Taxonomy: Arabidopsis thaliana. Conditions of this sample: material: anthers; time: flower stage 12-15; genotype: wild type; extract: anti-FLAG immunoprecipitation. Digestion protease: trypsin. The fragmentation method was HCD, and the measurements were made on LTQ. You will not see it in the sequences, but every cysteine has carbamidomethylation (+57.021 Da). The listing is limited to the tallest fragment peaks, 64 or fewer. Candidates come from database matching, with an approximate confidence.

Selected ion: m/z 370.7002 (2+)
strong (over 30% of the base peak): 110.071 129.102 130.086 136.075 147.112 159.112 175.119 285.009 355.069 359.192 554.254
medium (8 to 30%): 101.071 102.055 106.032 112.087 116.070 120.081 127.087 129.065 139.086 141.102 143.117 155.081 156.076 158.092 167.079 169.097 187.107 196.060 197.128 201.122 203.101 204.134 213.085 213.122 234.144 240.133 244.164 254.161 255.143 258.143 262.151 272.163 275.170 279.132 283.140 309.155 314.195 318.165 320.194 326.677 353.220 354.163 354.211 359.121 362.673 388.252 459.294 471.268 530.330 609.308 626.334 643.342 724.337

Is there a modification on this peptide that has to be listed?
The answer is no.

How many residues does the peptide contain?
Peptide length = 7 residues.

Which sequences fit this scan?
- PANVPDK, good

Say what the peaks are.
147.11 [y1] | 359.19 [y3] | 643.34 [y6] | 169.10 [b2] | 283.14 [b3] | 129.10 [y1-H2O] | 130.09 [y1-NH3] | 141.10 [a2] | 255.14 [a3]

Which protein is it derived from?
beta-galactosidase (AT9943_LOCUS13609, A0A7G2EWN3), residues 138 to 144; it is shared, with other genes numbering 3.